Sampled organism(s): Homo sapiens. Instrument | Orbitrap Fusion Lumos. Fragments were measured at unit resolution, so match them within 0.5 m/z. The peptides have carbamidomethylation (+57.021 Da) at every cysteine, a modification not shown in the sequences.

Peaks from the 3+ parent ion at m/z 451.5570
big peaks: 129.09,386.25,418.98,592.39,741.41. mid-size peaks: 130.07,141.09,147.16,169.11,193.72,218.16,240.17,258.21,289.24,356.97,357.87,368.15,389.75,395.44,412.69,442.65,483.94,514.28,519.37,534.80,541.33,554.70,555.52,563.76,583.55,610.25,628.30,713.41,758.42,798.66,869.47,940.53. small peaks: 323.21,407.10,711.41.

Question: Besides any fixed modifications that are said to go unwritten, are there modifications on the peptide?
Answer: Modified: yes (phosphorylation on S3).

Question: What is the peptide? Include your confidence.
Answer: ADS[Phospho]RESLKPAAK - 0.90; EQRGLVEGAS[Phospho]VK - 0.05
More than one peptide fits the precursor and some of the fragments.

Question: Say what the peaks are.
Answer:
- 129.09: y1-H2O
- 147.16: y1
- 169.11: b2-H2O
- 193.72: y4^2+
- 218.16: y2
- 289.24: y3
- 368.15: y4-H2O
- 386.25: y4
- 389.75: y10^3+
- 418.98: prec-H3PO4^3+
- 483.94: b9-H3PO4^2+
- 514.28: y5
- 519.37: b10-H3PO4^2+
- 534.80: y10-H3PO4^2+
- 541.33: b5-H3PO4
- 554.70: b11-H3PO4^2+
- 592.39: y11-H3PO4^2+
- 628.30: b6-H3PO4
- 741.41: b7-H3PO4
- 869.47: b8-H3PO4

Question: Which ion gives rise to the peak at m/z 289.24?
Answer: The m/z 289.24 peak is y3, meaning the last 3 residues (AAK), charge 1+.

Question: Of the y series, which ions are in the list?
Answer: y1, y2, y3, y4, y5 and y10.